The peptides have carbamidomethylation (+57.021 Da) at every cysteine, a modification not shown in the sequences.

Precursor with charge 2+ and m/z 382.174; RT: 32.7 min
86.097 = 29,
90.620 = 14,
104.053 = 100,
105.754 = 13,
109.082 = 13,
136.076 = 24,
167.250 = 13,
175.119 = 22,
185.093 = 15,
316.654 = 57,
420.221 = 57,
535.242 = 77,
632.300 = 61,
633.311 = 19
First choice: MPDGTSR
Confidence in the match: 99%
Formula: C29H50N10O12S
Matched intensity: 73%
Cleavages seen: 4 of 6
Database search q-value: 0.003
Species: Cupriavidus metallidurans
Neutral mass: 762.333 Da
Peptide ends: one end was not made by the enzyme
Residues the ladder does not order: G4-S6
Assignments: 175.119 is y1, 420.221 is y4, 535.242 is y5, 632.300 is y6, 316.654 is y6^2+, 104.053 is immonium M

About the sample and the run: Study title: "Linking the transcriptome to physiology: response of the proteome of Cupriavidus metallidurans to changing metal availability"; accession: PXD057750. Organism: Cupriavidus metallidurans CH34. Sample conditions: medium: Tris-buffered mineral salt medium with sodium gluconate. The peptides result from digestion with trypsin. Spectra from Orbitrap Exploris 480, fragmentation method HCD.